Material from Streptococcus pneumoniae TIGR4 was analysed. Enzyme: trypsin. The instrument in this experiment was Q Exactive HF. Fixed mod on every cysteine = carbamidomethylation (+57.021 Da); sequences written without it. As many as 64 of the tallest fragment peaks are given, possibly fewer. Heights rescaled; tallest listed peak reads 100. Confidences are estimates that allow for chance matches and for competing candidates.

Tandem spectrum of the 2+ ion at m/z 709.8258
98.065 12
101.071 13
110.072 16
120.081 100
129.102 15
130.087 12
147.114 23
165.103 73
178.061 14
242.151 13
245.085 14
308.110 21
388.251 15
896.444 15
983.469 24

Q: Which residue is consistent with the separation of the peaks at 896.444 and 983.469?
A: Here the gap is 87.025, a match for serine (S) with its residue mass of 87.032.

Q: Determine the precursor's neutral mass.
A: 1417.637 Da, which is the difference m/z − 1.00728 multiplied by 2.

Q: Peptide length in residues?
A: It has 11 residues.

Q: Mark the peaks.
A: 101.071 is immonium Q | 120.081 is immonium F | 129.102 is y1-H2O+ | 130.087 is y1-NH3+ | 147.114 is y1+ | 308.110 is b2+ | 388.251 is y3+ | 896.444 is y7+ | 983.469 is y8+

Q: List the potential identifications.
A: {"FCQSFMTELQK": "99%"}